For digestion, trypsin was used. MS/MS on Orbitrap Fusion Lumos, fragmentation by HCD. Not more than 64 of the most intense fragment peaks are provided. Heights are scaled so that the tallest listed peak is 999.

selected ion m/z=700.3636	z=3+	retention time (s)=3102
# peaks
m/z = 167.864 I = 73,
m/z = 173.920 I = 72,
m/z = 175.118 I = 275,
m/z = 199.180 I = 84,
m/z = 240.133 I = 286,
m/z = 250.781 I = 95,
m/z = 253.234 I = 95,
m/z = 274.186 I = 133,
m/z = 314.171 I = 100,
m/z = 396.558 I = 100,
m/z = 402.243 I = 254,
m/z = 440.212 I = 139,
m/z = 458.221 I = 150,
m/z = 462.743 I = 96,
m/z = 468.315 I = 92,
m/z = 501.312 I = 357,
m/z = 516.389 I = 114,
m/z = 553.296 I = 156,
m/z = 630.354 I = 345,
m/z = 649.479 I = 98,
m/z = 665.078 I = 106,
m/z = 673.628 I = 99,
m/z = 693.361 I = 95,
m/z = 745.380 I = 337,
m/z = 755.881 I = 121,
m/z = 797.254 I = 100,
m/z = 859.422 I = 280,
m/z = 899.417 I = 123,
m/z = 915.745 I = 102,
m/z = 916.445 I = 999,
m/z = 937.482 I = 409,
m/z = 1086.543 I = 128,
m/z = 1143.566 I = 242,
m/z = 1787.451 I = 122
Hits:
1. GSLEALQGSLGGLGNDEVQVR (prob. 99%)
Modifications: none
Theoretical neutral mass: 2098.0655 Da
Mass error: +1.7 ppm
Explained intensity: 69%
Backbone bonds with an ion: 11 of 20
Measured neutral mass: 2098.069 Da
Assignments:
175.118  y1
240.133  b3-H2O
274.186  y2
314.171  int. LEA
402.243  y3
440.212  b5-H2O
458.221  b5
501.312  y4
553.296  b6-H2O
630.354  y5
745.380  y6
755.881  y15-H2O^2+
859.422  y7
899.417  y8-NH3
916.445  y8
1086.543  y10
1143.566  y11